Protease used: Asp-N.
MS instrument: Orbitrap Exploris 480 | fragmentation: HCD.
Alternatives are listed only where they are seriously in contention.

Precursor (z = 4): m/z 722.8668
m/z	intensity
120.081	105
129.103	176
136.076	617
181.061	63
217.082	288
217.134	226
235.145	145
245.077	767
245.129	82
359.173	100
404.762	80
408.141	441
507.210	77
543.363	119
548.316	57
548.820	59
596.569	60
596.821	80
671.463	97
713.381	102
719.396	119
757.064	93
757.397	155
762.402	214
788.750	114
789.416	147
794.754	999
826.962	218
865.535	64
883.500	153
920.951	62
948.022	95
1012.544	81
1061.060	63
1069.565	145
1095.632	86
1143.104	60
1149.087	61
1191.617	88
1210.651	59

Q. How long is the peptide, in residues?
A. The peptide is 25 residues long.

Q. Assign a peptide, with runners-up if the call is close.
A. DEYVPFNEELSKNLDTEGHKALARL, probability 0.99

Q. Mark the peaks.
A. 120.081 imm. F | 136.076 imm. Y | 217.082 a2 | 217.134 int. PF-CO | 245.077 b2 | 245.129 int. PF | 359.173 int. PFN | 404.762 y7²⁺ | 408.141 b3 | 507.210 b4 | 543.363 y5 | 548.316 y10²⁺ | 548.820 y10²⁺+i | 596.821 y11-H2O²⁺ | 671.463 y6 | 713.381 y19³⁺ | 719.396 y13²⁺ | 762.402 y20³⁺ | 794.754 y21³⁺ | 826.962 y15²⁺ | 865.535 y8 | 883.500 y16²⁺ | 948.022 y17²⁺ | 1012.544 y18²⁺ | 1061.060 y19-NH3²⁺ | 1069.565 y19²⁺ | 1095.632 y10 | 1143.104 y20²⁺ | 1191.617 y21²⁺ | 1210.651 y11

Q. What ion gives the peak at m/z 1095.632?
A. The signal at m/z 1095.632 is annotated y10: the last 10 residues (TEGHKALARL), charge 1+.

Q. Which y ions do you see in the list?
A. y5, y6, y7, y8, y10, y11, y13, y15, y16, y17, y18, y19, y20 and y21.

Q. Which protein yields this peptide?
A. Uncharacterized protein LOC113502037 (LOC113502037, A0A7E5WGF5), residues 90 to 114.